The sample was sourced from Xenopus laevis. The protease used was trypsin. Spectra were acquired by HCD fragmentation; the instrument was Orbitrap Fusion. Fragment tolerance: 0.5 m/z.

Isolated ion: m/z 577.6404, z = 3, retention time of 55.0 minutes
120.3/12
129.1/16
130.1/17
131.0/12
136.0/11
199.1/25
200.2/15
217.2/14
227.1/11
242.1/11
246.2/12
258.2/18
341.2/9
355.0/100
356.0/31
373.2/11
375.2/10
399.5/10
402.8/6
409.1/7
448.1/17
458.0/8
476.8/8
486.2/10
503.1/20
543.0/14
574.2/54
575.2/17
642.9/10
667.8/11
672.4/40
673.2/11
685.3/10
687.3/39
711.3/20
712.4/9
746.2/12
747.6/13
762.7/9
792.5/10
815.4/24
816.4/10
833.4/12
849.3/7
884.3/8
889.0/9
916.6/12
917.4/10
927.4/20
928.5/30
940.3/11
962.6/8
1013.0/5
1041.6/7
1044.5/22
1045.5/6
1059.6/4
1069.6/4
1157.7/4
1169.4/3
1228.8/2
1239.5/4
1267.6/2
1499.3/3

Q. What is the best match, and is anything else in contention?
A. KEVISDPFQLAQEAR (confident)

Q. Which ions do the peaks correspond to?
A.
y2: 246.2
y3: 375.2
y4: 503.1
y5: 574.2
y6: 687.3
y7: 815.4
y8: 962.6
y9: 1059.6
b2: 258.2
b6: 672.4
b8: 916.6
b9: 1044.5
b10: 1157.7
b11: 1228.8
y4-NH3: 486.2
y9-H2O: 1041.6
y5 M+1: 575.2
b6 M+1: 673.2
y7 M+1: 816.4
b9 M+1: 1045.5

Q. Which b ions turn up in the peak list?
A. b2, b6, b8, b9, b10 and b11.

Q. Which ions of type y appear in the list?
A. y2, y3, y4, y5, y6, y7, y8 and y9.

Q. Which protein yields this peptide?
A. Arsenite methyltransferase (XELAEV_18003905mg, A0AA97PYG4), residues 354 to 368.

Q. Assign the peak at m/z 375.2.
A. m/z: 375.2 | Ion: y3 | Description: the last 3 residues (EAR), charge 1+